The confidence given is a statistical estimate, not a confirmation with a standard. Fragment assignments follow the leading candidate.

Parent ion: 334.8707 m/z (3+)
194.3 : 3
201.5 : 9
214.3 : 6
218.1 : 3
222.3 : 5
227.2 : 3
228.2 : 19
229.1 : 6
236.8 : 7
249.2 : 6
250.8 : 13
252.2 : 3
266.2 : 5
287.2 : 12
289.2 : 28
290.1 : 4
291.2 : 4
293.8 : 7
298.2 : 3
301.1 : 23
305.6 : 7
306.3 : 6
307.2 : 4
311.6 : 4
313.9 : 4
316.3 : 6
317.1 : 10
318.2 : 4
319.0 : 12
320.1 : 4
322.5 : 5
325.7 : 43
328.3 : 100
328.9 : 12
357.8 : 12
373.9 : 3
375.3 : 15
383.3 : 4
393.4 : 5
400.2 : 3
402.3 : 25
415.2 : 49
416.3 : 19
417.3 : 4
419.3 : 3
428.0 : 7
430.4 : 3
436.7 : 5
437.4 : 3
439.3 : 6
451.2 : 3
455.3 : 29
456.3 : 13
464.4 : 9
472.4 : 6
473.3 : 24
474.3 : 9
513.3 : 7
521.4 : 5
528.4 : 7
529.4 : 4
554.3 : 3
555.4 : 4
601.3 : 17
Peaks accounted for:
  218.1 y2 +AK
  289.2 y3 +A
  402.3 y4 +L
  228.2 b2 +KV
  375.3 b3 +F
  472.4 b4 +P
  601.3 b5 +E
  301.1 b5 2+
  357.8 b6 2+ +L
  328.9 precursor-H2O 3+
Assignment: KVFPELAAK [almost certain, 99%]
Precursor error: -0.7 ppm | Matched intensity: 23% | Bonds covered: 6 of 8 | From protein: Aspartyl/glutamyl-tRNA(Asn/Gln) amidotransferase subunit B (gatB, A6QIC7) | Protein positions: 388-396 | Species: Staphylococcus aureus

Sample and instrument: The sample was taken from Staphylococcus aureus subsp. aureus str. Newman. Digestion of the proteins employed trypsin. The fragments were produced by CID. Fragment m/z values are accurate only to about 0.5.